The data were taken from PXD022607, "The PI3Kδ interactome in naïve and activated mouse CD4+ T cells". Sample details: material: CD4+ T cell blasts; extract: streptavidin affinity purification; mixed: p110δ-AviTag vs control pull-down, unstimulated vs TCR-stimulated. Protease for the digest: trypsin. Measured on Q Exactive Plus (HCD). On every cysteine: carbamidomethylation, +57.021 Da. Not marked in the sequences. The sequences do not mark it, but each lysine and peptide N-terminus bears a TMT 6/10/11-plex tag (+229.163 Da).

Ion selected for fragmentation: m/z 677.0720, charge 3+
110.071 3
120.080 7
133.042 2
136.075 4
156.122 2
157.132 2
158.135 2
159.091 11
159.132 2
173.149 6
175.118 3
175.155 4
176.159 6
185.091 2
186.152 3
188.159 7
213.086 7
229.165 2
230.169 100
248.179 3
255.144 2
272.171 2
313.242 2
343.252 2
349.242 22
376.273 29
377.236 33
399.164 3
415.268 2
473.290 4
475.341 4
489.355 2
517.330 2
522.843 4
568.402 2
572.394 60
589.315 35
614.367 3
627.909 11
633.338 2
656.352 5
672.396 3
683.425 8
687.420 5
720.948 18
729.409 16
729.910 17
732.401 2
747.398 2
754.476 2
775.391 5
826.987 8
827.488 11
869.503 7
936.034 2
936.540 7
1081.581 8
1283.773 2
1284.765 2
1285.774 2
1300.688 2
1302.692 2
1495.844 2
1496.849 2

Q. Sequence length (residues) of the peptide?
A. Its length is 11 residues.

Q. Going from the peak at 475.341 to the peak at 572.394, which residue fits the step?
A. The observed gap, 97.053, agrees with the residue mass of proline (P), 97.053.

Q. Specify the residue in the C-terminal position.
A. Residue: lysine (K).

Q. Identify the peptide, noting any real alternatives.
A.
1) FPDWPIKDPVK [0.99]

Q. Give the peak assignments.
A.
F immonium 120.080
W immonium 159.091
int PD-CO 185.091
int PD 213.086
tag ion 230.169
a1 349.242
y1 376.273
b1 377.236
int PDW 399.164
int KD 473.290
y2 475.341
y5^2 522.843
int PIK 568.402
y3 572.394
b3 589.315
y7^2 627.909
int PIKD 683.425
y4 687.420
y8^2 720.948
b8^2 729.409
b8^2 isotope 729.910
a4 747.398
int WPIK 754.476
b4 775.391
y10^2 826.987
y10^2 isotope 827.488

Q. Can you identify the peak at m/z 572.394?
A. Peak m/z 572.394 -> y3: the last 3 residues (PVK), charge 1+.

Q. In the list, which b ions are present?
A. b1, b3, b4 and b8.